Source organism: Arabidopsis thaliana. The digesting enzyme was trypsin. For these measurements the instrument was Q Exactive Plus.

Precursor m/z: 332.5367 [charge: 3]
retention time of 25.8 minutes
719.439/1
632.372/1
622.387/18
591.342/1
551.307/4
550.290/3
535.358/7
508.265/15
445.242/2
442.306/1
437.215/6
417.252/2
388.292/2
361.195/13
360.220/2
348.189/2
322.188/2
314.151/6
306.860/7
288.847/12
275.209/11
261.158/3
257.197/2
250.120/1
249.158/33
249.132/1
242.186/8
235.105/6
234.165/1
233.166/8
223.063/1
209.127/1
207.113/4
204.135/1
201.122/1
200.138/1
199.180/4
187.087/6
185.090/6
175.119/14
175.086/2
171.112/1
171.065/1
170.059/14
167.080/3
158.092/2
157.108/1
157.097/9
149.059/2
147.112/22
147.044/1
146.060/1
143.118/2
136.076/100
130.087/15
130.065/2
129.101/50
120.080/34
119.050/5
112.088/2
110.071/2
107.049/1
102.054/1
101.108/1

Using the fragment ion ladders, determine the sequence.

The precursor ion (m/z 332.5367, charge 3+) has a neutral mass of 994.588 Da.

y series read C-terminus first; origin at water plus a proton (19.018):
y1 147.112: +128.094 = K
y2 275.209: +128.097 = K
y3 388.292: +113.083 = L/I
y4 535.358: +147.066 = F
y5 622.387: +87.029 = S
y6 719.439: +97.052 = P
Delta mass, final y ion to intact peptide (MH+): 276.16 = a gap (could be L/I + Y, in either order)

These singly charged ions give only part of the sequence: [gap 276.16]PSFLKK. Leu and Ile weigh the same, so both are written L.

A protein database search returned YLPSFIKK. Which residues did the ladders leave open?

276.16 Da is YL, whose residues add up to 276.147.
The peptide's calculated mass is 994.585 Da.

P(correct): 0.99
Marked peaks: y1 at 147.112, y2 at 275.209, y3 at 388.292, y4 at 535.358, y5 at 622.387, y6 at 719.439, y6++ at 360.220, y1-H2O at 129.101, y1-NH3 at 130.087, y2-H2O at 257.197, a2 at 249.158, internal PS-CO at 157.097, internal PS-H2O at 167.080, internal PS at 185.090, internal SF-CO at 207.113, internal FI-CO at 233.166, internal SF at 235.105, internal IK at 242.186, internal FI at 261.158, internal SFI at 348.189, internal LPSF at 445.242, immonium K at 101.108, immonium F at 120.080, immonium Y at 136.076